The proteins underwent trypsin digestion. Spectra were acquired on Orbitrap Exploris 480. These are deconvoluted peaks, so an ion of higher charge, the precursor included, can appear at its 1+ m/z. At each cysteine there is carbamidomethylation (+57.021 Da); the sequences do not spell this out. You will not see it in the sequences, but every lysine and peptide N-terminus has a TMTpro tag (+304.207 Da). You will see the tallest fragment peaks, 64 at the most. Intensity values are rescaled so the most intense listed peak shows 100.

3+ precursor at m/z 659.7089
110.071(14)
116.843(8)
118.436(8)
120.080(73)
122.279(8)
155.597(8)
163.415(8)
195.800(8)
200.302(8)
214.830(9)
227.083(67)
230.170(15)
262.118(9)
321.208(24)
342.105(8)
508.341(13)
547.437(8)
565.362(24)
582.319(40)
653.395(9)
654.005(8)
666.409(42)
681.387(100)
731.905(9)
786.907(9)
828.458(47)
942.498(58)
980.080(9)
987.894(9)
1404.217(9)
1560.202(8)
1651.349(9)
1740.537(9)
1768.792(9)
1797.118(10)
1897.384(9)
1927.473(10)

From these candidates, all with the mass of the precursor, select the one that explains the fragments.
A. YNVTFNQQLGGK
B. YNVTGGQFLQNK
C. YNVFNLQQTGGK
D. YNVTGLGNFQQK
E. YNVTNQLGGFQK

C, that is, YNVFNLQQTGGK. The counts of b and y ions that match are 4 for A, 3 for B, 7 for C, 2 for D and 2 for E.

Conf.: near certain
What each peak is:
mz,ion
508.34,y2
565.36,y3
666.41,y4
582.32,b2
681.39,b3
828.46,b4
942.50,b5
653.40,a3
262.12,internal-FN
120.08,Imm-F